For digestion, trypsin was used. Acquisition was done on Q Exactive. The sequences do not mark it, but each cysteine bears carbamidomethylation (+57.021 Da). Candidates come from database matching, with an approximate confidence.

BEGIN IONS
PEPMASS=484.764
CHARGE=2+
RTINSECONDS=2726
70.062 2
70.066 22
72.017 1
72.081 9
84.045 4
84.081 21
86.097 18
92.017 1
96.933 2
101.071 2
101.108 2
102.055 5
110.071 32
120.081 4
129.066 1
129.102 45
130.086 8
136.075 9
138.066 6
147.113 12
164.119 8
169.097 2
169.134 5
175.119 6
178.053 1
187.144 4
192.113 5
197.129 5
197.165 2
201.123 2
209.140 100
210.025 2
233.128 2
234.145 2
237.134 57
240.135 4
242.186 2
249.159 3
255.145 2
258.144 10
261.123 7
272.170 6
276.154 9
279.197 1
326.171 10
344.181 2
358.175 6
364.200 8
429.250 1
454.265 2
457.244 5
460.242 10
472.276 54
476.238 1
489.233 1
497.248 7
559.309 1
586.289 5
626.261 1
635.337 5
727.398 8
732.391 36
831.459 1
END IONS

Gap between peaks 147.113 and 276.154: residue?
The gap is 129.041, which matches glutamate (E), residue mass 129.043.

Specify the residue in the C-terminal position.
Lysine [K].

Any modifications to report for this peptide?
No, none.

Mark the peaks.
209.140 is a2 | 237.134 is b2 | 472.276 is y4 | 129.102 is y1-H2O | 732.391 is y6 | 110.071 is Imm-H | 70.066 is Imm-P | 84.081 is Imm-K-NH3 | 147.113 is y1 | 326.171 is int. PVE | 258.144 is y2-H2O | 276.154 is y2 | 72.081 is Imm-V | 136.075 is Imm-Y | 130.086 is y1-NH3 | 261.123 is int. PY | 497.248 is b4 | 358.175 is int. PYP | 169.134 is int. VP-CO | 586.289 is int. PYPVE | 197.129 is int. VP | 635.337 is y5 | 457.244 is int. VPYP | 102.055 is Imm-E | 84.045 is Imm-E-H2O | 233.128 is int. PY-CO | 101.108 is Imm-K | 454.265 is y4-H2O | 831.459 is y7 | 489.233 is int. YPVE

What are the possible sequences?
HVPYPVEK [99%]

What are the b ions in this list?
b2 and b4.

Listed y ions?
y1, y2, y4, y5, y6 and y7.

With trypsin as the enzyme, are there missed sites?
There are none.

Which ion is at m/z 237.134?
mz=237.134; ion=b2; description=the first 2 residues (HV), charge 1+